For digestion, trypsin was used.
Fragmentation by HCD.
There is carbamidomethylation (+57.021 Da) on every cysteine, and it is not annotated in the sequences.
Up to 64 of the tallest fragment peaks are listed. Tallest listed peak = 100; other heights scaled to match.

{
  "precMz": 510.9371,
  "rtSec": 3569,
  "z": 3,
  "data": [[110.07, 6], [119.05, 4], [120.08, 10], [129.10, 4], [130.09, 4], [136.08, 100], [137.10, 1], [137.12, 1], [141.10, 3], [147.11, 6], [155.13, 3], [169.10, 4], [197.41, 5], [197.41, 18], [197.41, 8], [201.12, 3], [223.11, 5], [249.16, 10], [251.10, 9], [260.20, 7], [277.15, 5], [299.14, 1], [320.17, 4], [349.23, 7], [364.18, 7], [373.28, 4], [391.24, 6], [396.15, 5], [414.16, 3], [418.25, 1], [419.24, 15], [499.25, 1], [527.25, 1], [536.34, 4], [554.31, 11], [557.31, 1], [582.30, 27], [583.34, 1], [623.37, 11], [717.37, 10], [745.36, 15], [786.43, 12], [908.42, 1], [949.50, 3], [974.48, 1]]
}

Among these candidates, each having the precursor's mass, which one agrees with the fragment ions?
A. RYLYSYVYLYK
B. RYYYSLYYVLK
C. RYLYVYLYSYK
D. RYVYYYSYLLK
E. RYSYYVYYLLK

D, which is RYVYYYSYLLK. The number of matched b and y ions is 2 for A, 3 for B, 2 for C, 12 for D and 5 for E.

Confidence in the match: 99%
Peak identities:
ion	m/z
y1-H2O+	129.10
y1-NH3+	130.09
Imm-Y	136.08
y1+	147.11
int(YS-CO)	223.11
int(YL-CO)	249.16
int(YS)	251.10
y2+	260.20
int(YL)	277.15
b2+	320.17
int(SYL)	364.18
y3+	373.28
a3+	391.24
int(YYS-H2O)	396.15
int(YYS)	414.16
b3+	419.24
int(YSYL)	527.25
y4+	536.34
a4+	554.31
b4+	582.30
y5+	623.37
a5+	717.37
b5+	745.36
y6+	786.43
b6+	908.42
y7+	949.50